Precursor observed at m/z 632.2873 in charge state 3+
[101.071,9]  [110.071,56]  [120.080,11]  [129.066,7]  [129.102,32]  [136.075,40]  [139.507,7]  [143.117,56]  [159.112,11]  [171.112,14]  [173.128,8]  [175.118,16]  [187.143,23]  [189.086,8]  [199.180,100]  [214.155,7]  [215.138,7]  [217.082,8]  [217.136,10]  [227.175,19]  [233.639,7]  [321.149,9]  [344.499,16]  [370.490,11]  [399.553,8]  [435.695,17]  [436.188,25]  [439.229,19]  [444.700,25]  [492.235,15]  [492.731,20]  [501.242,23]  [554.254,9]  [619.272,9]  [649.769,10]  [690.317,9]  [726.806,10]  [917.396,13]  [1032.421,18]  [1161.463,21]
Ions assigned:
  175.118 y1
  439.229 y3
  554.254 y4
  917.396 y7
  1032.421 y8
  1161.463 y9
  649.769 y10 2+
  726.806 y12 2+
  227.175 b2
  199.180 a2
  189.086 DT-CO internal
  217.082 DT internal
  110.071 imm(H)
  120.080 imm(F)
  136.075 imm(Y)
Likeliest peptide: LLDTPGHEDFSEDTYR 99%
Molecular formula: C82H119N21O31 | Mass error: +1.0 ppm | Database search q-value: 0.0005 | Protein match: Peptide chain release factor 3 (prfC, P0A7I6) | Protein positions: 86-101 | Precursor neutral mass: 1893.840 Da | Order not fixed by the main ion series: D3-T4, P5-G6, F10-E12, T14-Y15

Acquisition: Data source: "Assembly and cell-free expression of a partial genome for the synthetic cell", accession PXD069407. The sample: material: cell-free expression reaction (PURE system); time: 16 h at 37 °C; extract: tryptic digest. Digestion: trypsin. The spectra were recorded on Q Exactive.